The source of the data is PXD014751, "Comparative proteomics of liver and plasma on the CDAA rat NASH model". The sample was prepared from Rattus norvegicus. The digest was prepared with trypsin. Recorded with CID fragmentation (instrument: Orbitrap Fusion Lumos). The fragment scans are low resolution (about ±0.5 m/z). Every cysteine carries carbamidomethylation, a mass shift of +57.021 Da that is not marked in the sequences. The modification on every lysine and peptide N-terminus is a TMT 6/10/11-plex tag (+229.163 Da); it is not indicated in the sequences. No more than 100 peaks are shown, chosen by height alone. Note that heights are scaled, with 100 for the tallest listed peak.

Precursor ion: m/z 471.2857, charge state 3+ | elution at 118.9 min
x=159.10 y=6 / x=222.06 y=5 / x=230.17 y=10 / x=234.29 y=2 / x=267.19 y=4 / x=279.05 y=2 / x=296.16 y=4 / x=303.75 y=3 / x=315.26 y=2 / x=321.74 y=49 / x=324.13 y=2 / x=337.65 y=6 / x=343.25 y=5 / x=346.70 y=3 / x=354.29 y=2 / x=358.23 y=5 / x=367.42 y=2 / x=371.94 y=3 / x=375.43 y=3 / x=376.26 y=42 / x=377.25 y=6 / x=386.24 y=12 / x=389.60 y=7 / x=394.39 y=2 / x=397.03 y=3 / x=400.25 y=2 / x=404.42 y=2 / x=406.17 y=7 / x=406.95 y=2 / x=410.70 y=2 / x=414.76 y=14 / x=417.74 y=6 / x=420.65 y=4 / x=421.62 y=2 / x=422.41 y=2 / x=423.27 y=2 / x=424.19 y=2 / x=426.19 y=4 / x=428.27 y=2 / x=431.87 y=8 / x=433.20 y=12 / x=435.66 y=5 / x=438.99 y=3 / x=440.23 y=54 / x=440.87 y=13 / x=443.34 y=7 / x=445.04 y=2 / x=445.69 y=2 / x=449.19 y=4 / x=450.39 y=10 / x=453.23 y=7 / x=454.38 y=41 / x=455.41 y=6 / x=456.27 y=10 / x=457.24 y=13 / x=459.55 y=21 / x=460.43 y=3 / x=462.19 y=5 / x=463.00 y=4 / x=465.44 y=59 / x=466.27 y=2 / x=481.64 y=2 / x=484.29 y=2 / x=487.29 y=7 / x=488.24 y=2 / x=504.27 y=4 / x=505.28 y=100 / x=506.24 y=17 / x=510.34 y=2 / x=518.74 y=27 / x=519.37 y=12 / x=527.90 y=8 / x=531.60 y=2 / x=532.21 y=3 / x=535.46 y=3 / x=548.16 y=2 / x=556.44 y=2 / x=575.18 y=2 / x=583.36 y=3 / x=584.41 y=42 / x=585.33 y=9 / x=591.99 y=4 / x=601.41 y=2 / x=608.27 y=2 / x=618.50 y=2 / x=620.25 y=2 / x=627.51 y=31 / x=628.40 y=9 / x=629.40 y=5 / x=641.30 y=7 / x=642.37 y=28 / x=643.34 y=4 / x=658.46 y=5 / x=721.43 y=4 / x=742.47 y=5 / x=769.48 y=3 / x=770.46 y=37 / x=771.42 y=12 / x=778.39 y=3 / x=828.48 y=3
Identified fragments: y1 = 376.26, y2 = 505.28, y3 = 642.37, y3++ = 321.74, y4 = 828.48, y4++ = 414.76, b1 = 343.25, b2 = 456.27, b3 = 584.41, b4 = 770.46, b4++ = 386.24, b5++ = 454.38, b6++ = 518.74, y2-H2O = 487.29, prec-H2O+++ = 465.44, immonium W = 159.10, y1 isotope = 377.25, y2-H2O isotope = 488.24, y2 isotope = 506.24, b3 isotope = 585.33, y3 isotope = 643.34, b4 isotope = 771.42
Interpretation: LLQWHEK, 0.99
Mods: only the fixed ones; Chemical formula: C61[13C]8H108N14[15N]2O15; Error: -2.6 ppm; Share of listed intensity explained: 56%; Cleavages seen: 6 of 6; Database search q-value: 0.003; Peptide ends: one end was not made by the enzyme